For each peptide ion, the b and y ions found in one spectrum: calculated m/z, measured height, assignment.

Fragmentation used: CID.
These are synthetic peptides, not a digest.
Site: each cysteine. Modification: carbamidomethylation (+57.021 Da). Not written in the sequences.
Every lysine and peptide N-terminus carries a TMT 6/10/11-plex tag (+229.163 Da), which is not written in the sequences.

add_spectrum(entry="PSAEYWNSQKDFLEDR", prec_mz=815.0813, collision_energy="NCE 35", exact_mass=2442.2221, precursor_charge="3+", peaks=[
    (290.146, 9.0, "y2"),
    (414.255, 5.0, "b2"),
    (419.188, 1.0, "y3"),
    (485.292, 5.0, "b3"),
    (532.273, 2.0, "y4"),
    (576.317, 2.0, "y7^2"),
    (614.335, 16.0, "b4"),
    (640.346, 3.0, "y8^2"),
    (679.341, 49.0, "y5"),
    (683.862, 7.0, "y9^2"),
    (740.883, 5.0, "y10^2"),
    (777.398, 19.0, "b5"),
    (794.368, 17.0, "y6"),
    (825.438, 7.0, "b10^2"),
    (833.923, 7.0, "y11^2"),
    (882.951, 100.0, "b11^2"),
    (915.455, 17.0, "y12^2"),
    (956.486, 12.0, "b12^2"),
    (963.477, 6.0, "b6"),
    (979.976, 2.0, "y13^2"),
    (1013.028, 16.0, "b13^2"),
    (1015.495, 7.0, "y14^2"),
    (1059.010, 8.0, "y15^2"),
    (1077.520, 47.0, "b7"),
    (1135.062, 79.0, "b15^2"),
    (1151.626, 3.0, "y7"),
    (1164.552, 1.0, "b8"),
    (1292.611, 2.0, "b9"),
    (1366.716, 2.0, "y9")
])

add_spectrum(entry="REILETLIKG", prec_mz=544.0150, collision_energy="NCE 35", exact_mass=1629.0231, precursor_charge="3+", peaks=[
    (193.639, 3.0, "b1^2"),
    (258.161, 10.6, "b2^2"),
    (314.703, 9.1, "b3^2"),
    (330.236, 1.5, "y4^2"),
    (371.245, 18.2, "b4^2"),
    (380.760, 7.6, "y5^2"),
    (386.271, 22.7, "b1"),
    (433.297, 100.0, "y2"),
    (435.766, 66.6, "b5^2"),
    (445.281, 12.1, "y6^2"),
    (486.290, 84.8, "b6^2"),
    (501.823, 12.1, "y7^2"),
    (515.314, 53.0, "b2"),
    (546.381, 6.1, "y3"),
    (558.365, 1.5, "y8^2"),
    (599.374, 48.5, "b8^2"),
    (622.887, 3.0, "y9^2"),
    (628.398, 6.1, "b3"),
    (659.465, 27.3, "y4"),
    (741.482, 12.1, "b4"),
    (760.513, 33.3, "y5"),
    (870.525, 15.1, "b5"),
    (889.556, 6.1, "y6"),
    (971.572, 10.6, "b6"),
    (1002.640, 1.5, "y7"),
    (1084.656, 9.1, "b7"),
    (1115.724, 1.5, "y8"),
    (1197.740, 4.5, "b8")
])

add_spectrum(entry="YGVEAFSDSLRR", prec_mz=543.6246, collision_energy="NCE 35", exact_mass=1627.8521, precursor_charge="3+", peaks=[
    (175.119, 20.0, "y1"),
    (266.172, 100.0, "y4^2"),
    (323.685, 5.5, "y5^2"),
    (331.220, 1.8, "y2"),
    (367.201, 7.3, "y6^2"),
    (393.234, 5.5, "b1"),
    (440.735, 9.1, "y7^2"),
    (444.304, 3.6, "y3"),
    (450.255, 14.6, "b2"),
    (476.254, 98.2, "y8^2"),
    (549.323, 20.0, "b3"),
    (590.309, 3.6, "y10^2"),
    (618.820, 12.7, "y11^2"),
    (646.363, 5.5, "y5"),
    (678.366, 72.7, "b4"),
    (727.878, 60.0, "b11^2"),
    (733.395, 5.5, "y6"),
    (749.403, 60.0, "b5"),
    (896.472, 10.9, "b6"),
    (983.504, 1.8, "b7"),
    (1080.543, 1.8, "y9"),
    (1098.531, 30.9, "b8")
])

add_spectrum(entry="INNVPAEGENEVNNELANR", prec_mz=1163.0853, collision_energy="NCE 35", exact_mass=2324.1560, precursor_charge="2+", peaks=[
    (343.254, 3.0, "b1"),
    (360.199, 1.0, "y3"),
    (457.297, 9.0, "b2"),
    (473.283, 5.0, "y4"),
    (571.340, 37.0, "b3"),
    (602.326, 2.0, "y5"),
    (670.409, 48.0, "b4"),
    (716.369, 3.0, "y6"),
    (767.461, 1.0, "b5"),
    (828.385, 2.0, "y15^2"),
    (830.411, 7.0, "y7"),
    (838.498, 5.0, "b6"),
    (929.480, 9.0, "y8"),
    (967.541, 17.0, "b7"),
    (1024.562, 2.0, "b8"),
    (1058.522, 3.0, "y9"),
    (1153.605, 2.0, "b9"),
    (1172.565, 8.0, "y10"),
    (1267.648, 2.0, "b10"),
    (1301.608, 2.0, "y11"),
    (1358.630, 26.0, "y12"),
    (1396.691, 7.0, "b11"),
    (1487.672, 5.0, "y13"),
    (1495.759, 5.0, "b12"),
    (1558.709, 4.0, "y14"),
    (1609.802, 3.0, "b13"),
    (1655.762, 100.0, "y15"),
    (1723.845, 2.0, "b14"),
    (1754.830, 6.0, "y16"),
    (1852.887, 5.0, "b15"),
    (1868.873, 4.0, "y17"),
    (1965.972, 5.0, "b16"),
    (1982.916, 9.0, "y18")
])